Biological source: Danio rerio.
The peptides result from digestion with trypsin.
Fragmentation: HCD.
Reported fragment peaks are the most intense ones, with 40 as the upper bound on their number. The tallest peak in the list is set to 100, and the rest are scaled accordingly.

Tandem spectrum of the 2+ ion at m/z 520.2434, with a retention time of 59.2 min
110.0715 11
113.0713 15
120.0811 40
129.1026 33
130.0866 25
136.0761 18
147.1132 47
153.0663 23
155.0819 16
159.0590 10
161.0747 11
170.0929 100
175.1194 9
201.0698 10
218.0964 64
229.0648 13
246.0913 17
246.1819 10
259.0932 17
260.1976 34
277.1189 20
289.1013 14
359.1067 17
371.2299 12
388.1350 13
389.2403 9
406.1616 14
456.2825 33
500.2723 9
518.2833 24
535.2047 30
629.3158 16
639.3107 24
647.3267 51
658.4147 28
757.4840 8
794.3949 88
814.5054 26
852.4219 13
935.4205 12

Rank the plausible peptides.
  NMFEEEIK, 99%

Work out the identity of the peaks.
- immonium F, 120.0811
- y(1)-H2O, 129.1026
- y(1)-NH3, 130.0866
- y(1), 147.1132
- a(2), 218.0964
- b(2)-NH3, 229.0648
- b(2), 246.0913
- int(EE), 259.0932
- y(2), 260.1976
- int(FE), 277.1189
- y(3)-H2O, 371.2299
- int(EEE), 388.1350
- y(3), 389.2403
- int(FEE), 406.1616
- y(4)-H2O, 500.2723
- y(4), 518.2833
- int(FEEE), 535.2047
- y(5)-H2O, 629.3158
- y(5), 647.3267
- y(6), 794.3949

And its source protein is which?
Lamin-B1 isoform X1 (lmnb1, A0AC58GIK1), residues 211 to 218.

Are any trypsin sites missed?
Missed sites: 0.

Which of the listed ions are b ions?
b2.

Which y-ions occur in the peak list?
y1, y2, y3, y4, y5 and y6.